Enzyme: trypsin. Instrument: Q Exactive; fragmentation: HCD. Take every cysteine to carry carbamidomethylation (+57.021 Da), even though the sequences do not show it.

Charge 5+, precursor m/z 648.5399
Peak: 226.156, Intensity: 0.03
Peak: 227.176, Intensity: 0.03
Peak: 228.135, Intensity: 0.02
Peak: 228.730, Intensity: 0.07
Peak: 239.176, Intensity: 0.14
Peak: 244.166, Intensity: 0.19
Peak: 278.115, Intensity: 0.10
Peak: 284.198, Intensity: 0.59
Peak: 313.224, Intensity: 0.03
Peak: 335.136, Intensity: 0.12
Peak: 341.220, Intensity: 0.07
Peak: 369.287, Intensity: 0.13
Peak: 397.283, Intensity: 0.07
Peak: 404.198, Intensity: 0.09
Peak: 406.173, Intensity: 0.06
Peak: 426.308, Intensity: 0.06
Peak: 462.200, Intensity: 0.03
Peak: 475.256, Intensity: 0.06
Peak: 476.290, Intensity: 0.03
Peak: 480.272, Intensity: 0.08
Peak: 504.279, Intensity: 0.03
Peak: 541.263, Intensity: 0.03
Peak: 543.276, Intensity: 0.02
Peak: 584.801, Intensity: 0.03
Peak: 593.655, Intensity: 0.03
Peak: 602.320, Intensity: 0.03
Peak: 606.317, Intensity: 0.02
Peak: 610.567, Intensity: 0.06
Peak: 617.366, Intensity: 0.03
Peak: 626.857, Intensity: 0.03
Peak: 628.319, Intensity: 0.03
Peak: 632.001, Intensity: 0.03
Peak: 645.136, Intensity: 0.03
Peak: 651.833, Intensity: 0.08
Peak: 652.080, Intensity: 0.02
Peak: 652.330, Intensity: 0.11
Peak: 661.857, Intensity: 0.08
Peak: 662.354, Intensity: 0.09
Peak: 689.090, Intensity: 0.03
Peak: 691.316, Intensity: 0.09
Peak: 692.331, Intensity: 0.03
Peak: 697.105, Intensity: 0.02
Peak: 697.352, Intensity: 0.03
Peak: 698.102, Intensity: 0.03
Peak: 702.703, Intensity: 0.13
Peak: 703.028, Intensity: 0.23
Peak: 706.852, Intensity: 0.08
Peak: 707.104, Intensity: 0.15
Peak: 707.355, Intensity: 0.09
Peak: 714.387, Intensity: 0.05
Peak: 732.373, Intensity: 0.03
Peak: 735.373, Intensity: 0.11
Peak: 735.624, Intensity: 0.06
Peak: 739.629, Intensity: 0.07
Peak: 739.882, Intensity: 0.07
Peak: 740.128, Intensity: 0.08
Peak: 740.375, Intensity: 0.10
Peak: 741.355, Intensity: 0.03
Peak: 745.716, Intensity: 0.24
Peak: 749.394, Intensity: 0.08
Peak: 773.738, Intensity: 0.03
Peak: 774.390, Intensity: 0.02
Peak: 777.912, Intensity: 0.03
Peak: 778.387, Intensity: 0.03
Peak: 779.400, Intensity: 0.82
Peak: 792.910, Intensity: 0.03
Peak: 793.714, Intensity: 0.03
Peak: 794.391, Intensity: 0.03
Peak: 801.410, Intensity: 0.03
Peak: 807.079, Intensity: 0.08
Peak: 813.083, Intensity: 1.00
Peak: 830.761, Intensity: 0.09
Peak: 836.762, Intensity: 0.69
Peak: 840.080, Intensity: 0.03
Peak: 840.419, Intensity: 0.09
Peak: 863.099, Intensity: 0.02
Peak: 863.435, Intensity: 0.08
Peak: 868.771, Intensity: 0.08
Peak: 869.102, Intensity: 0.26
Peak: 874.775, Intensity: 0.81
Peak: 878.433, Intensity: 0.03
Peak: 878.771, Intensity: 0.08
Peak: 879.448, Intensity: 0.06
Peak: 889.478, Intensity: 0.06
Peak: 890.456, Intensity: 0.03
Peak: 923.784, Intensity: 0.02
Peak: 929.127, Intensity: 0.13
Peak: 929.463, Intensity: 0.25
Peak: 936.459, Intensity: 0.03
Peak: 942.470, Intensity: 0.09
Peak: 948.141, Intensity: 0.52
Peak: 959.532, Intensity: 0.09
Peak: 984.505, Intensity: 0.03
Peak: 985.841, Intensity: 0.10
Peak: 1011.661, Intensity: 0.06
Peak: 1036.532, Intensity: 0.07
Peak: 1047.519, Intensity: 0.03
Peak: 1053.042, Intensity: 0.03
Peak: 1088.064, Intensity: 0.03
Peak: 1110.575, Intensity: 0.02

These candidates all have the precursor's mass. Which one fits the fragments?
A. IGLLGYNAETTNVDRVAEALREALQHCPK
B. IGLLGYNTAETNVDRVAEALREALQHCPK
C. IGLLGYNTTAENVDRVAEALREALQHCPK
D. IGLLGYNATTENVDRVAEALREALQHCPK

The answer is D, IGLLGYNATTENVDRVAEALREALQHCPK. Matches among the b and y ions: 15 for A, 15 for B, 15 for C and 17 for D.

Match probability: 99%
Peak identities: [(244.166, "y2"), (404.198, "y3"), (541.263, "y4"), (661.857, "y11++"), (889.478, "y15++"), (702.703, "y18+++"), (745.716, "y19+++"), (779.400, "y20+++"), (813.083, "y21+++"), (836.762, "y22+++"), (874.775, "y23+++"), (929.127, "y24+++"), (948.141, "y25+++"), (985.841, "y26+++"), (284.198, "b3"), (397.283, "b4"), (617.366, "b6"), (226.156, "y2-H2O"), (714.387, "b7-NH3"), (369.287, "a4"), (645.136, "p-NH3^5"), (227.176, "int LL"), (278.115, "int YN"), (335.136, "int GYN"), (341.220, "int GLLG"), (406.173, "int GYNA"), (662.354, "y11++ iso1"), (929.463, "y24+++ iso1")]